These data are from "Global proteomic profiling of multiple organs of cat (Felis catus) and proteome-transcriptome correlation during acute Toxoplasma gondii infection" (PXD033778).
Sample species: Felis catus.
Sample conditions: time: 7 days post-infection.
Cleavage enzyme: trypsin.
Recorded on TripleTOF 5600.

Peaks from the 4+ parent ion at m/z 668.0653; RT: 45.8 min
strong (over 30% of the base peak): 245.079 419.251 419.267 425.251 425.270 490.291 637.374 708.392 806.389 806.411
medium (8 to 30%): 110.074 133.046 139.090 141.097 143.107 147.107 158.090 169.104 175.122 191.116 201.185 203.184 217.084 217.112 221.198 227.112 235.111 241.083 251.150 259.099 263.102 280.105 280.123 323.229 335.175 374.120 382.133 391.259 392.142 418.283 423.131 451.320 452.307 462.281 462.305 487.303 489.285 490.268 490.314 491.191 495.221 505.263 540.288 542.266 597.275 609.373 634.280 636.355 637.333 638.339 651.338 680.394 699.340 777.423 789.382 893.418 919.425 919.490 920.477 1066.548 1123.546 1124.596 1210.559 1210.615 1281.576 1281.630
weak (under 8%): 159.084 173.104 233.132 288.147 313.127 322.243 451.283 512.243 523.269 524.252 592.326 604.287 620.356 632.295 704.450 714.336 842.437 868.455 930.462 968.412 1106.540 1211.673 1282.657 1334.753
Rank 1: [iTRAQ8plex]-NAFAC[Carbamidomethyl]FDEEASGFIHEDHLR [very high]
Modified residues: an iTRAQ 8-plex tag on the N-terminus and carbamidomethylation on C5
Bond coverage: 13 of 19
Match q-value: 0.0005
Protein: EF-hand domain-containing protein (MYL9, A0ABI8AEB7)
Protein's organism: Felis catus
Measured neutral mass: 2668.232 Da
Order not shown by the fragments: F3-A4, C5-E9, H18-L19
Fragment annotation: 110.07 Imm-H, 158.09 y1-NH3+, 175.12 y1+, 335.18 y5++, 374.12 int DEE, 382.13 int HED, 391.26 a1+, 392.14 int FDE, 419.25 b1+, 423.13 int C[Carbamidomethyl]FD, 425.27 y3+, 462.31 a2+, 490.29 b2+, 495.22 int IHED, 523.27 y4-NH3+, 540.29 y4+, 609.37 a3+, 708.39 b4+, 806.39 y6+, 919.49 y7+, 1066.55 y8+, 1106.54 y9-NH3+, 1123.55 y9+, 1210.62 y10+, 1281.63 y11+